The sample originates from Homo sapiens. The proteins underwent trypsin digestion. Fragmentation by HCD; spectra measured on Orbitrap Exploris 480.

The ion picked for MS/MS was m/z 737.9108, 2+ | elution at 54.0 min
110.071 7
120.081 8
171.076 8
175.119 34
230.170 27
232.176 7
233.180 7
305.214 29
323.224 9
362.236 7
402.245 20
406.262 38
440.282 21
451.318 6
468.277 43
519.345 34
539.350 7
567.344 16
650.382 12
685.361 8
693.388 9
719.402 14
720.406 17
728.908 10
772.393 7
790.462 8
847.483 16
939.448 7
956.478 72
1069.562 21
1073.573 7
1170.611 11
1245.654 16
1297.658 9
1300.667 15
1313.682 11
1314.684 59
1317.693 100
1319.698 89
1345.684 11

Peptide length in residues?
Its length is 11 residues.

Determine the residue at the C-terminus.
Arginine (R).

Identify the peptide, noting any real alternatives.
1) [+304.2071]-TLPSSGPQ[+0.9840]NLR | 98%

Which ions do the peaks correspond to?
y(1): 175.119
y(3): 402.245
y(6): 685.361
y(7): 772.393
y(9): 956.478
y(10): 1069.562
b(1): 406.262
b(2): 519.345
b(5): 790.462
b(6): 847.483
b(8): 1073.573
y(9)-NH3: 939.448
precursor-H2O^2: 728.908
tag ion: 305.214

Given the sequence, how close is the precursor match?
Theoretical m/z 737.9129; mass error -2.8 ppm.

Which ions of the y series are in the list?
y1, y3, y6, y7, y9 and y10.

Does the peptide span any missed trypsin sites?
Zero missed sites.

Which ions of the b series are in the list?
b1, b2, b5, b6 and b8.